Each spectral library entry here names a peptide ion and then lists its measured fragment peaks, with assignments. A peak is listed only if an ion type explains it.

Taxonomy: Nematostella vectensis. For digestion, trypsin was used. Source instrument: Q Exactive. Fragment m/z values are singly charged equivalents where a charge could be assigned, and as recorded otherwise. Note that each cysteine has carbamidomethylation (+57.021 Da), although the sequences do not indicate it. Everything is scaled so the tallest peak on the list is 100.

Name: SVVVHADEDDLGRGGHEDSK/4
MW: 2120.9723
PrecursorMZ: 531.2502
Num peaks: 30
147.112 3 y1
159.113 62 a2
171.149 8 internal VV-CO
187.108 12 b2
199.144 2 internal VV
209.104 6 internal HA
216.134 4 y2-H2O
234.145 20 y2
237.134 5 internal VH
286.175 2 b3
324.131 1 internal HAD
336.202 10 internal VVH
349.172 3 y3
407.242 2 internal VVHA
478.216 2 y4
585.781 5 y11^2
643.292 1 y12^2
707.818 6 y13^2
860.365 1 y16-H2O^2
1037.516 2 y10-H2O
1055.522 18 y10
1529.643 16 y14
1582.677 6 y15-H2O
1600.681 46 y15
1719.721 9 y16-H2O
1737.741 100 y16
1836.811 15 y17
1917.874 3 y18-H2O
1935.878 28 y18
2034.948 2 y19
P(correct): 0.99

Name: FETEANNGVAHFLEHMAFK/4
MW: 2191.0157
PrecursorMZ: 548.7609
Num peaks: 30
181.109 4 internal AH-CO
203.102 55 internal ET-CO
209.105 17 internal AH
213.087 11 internal ET-H2O
231.097 40 internal ET
249.123 100 a2
257.140 6 internal HF-CO
277.118 56 b2
285.135 19 internal HF
294.181 27 y2
365.220 18 y3
378.165 8 b3
398.220 11 internal HFL
496.260 19 y4
527.259 4 internal HFLE
633.314 18 y5
665.337 6 y11^2
762.357 16 y6
799.380 13 y14-NH3^2
875.446 20 y7
1022.510 54 y8
1159.574 58 y9
1230.610 55 y10
1386.697 37 y12
1483.723 14 y13-NH3
1500.742 33 y13
1614.786 31 y14
1668.793 26 y15-NH3
1685.817 77 y15
1797.848 7 y16-NH3
P(correct): 0.99

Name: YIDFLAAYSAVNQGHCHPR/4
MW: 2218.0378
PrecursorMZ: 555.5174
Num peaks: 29
175.119 9 y1
185.128 6 internal LA
207.113 10 internal AY-CO
235.107 17 internal AY
249.160 22 a2
256.166 6 internal LAA
263.103 14 internal DF
272.172 32 y2
277.155 7 b2
376.187 15 internal IDF
392.182 12 b3
409.232 13 y3
437.691 6 y7-NH3^2
447.224 8 internal DFLA
569.260 15 y4
623.276 7 y11-NH3^2
652.332 9 b5
706.321 12 y5
763.340 24 y6
784.360 8 y14^2
891.401 8 y7
988.413 7 y8-NH3
1005.441 48 y8
1104.512 37 y9
1175.547 36 y10
1262.578 100 y11
1407.629 7 y12-H2O
1425.639 33 y12
1496.681 24 y13
P(correct): 0.99

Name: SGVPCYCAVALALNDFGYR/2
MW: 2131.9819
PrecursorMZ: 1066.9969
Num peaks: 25
175.119 7 y1
230.096 10 internal PC-CO
244.129 4 b3
258.091 43 internal PC
324.100 3 internal CY
395.139 2 internal YCA
395.203 7 y3
421.155 23 internal PCY
501.213 1 b5
542.272 31 y4
581.184 18 internal PCYC
652.222 26 internal PCYCA
657.303 6 y5
751.289 32 internal PCYCAV
771.341 20 y6
884.426 33 y7
895.343 4 b8
955.462 71 y8
1139.583 100 y10
1238.653 50 y11
1309.689 41 y12
1469.719 43 y13
1632.781 35 y14
1792.801 5 y15
1889.862 82 y16
P(correct): 0.99